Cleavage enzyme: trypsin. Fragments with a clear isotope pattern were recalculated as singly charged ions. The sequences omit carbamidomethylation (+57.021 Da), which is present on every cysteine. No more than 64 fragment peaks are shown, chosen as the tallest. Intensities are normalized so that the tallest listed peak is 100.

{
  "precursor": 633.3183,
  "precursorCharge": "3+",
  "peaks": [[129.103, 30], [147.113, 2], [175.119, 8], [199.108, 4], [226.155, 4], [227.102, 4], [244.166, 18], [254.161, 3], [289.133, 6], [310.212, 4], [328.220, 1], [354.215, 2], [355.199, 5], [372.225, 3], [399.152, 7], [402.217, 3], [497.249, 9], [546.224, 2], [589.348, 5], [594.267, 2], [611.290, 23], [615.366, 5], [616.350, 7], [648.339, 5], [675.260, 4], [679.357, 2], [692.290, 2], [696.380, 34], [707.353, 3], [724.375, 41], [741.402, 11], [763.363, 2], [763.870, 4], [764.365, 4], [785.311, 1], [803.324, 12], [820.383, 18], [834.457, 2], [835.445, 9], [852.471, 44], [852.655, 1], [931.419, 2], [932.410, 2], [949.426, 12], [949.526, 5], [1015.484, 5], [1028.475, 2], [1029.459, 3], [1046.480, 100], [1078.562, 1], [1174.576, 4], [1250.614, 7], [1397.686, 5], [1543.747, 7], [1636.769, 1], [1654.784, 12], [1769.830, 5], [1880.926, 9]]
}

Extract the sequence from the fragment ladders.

A neutral mass of 1896.933 Da follows from the precursor at m/z 633.3183 with charge 3+.

y ions read from the C-terminal end; the starting point is water plus a proton (19.018):
y1 147.113: +128.095 = K
y2 244.166: +97.053 = P
y3 372.225: +128.059 = Q
y5 648.339: +276.114 = possibly E + F
y6 763.363: +115.024 = D
y7 820.383: +57.020 = G
y8 949.426: +129.043 = E
y9 1046.480: +97.054 = P
y10 1174.576: +128.096 = K
The whole peptide (MH+) lies 723.36 above the last y ion, matching unidentified residues

b ions in order from the N-terminus, measured from a proton (1.007):
b2 254.161: +253.154 = possibly P + R
b4 497.249: +243.088 = possibly D + Q, or E + N, or G + W
b5 611.290: +114.041 = N
b6 724.375: +113.085 = L/I
b7 852.471: +128.096 = K
b8 949.526: +97.055 = P
b9 1078.562: +129.036 = E
b11 1250.614: +172.052 = possibly D + G
b12 1397.686: +147.072 = F
b14 1654.784: +257.098 = possibly A + W, or C(+57.02) + P, or E + Q
From the last b ion to the whole peptide (MH+, less water): 225.15 = possibly K + P

b 1397.686 plus y 372.225 differs from the neutral mass plus two protons by 129.04 = E

Together the steps give [gap 253.154][gap 243.088]NLKPEGDFEQPK, with each open stretch written as its mass. L is written for L/I.

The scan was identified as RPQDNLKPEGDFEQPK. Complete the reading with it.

RP accounts for the 253.154 gap (calc. 253.154).
QD accounts for the 243.088 gap (calc. 243.086).
The whole peptide comes to 1896.933 Da, against 1896.933 measured.

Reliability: 99%
Assigned peaks: 147.113 -> y1, 244.166 -> y2, 372.225 -> y3, 648.339 -> y5, 763.363 -> y6, 820.383 -> y7, 949.426 -> y8, 1046.480 -> y9, 1174.576 -> y10, 254.161 -> b2, 497.249 -> b4, 611.290 -> b5, 724.375 -> b6, 852.471 -> b7, 949.526 -> b8, 1078.562 -> b9, 1250.614 -> b11, 1397.686 -> b12, 763.870 -> b13(2+), 1654.784 -> b14, 129.103 -> y1-H2O, 226.155 -> y2-H2O, 354.215 -> y3-H2O, 355.199 -> y3-NH3, 931.419 -> y8-H2O, 932.410 -> y8-NH3, 1028.475 -> y9-H2O, 1029.459 -> y9-NH3, 594.267 -> b5-NH3, 707.353 -> b6-NH3, 834.457 -> b7-H2O, 835.445 -> b7-NH3, 1636.769 -> b14-H2O, 696.380 -> a6, 199.108 -> int. PE-CO, 227.102 -> int. PE, 399.152 -> int. PEGD, 546.224 -> int. PEGDF, 675.260 -> int. PEGDFE, 764.365 -> b13(2+) M+1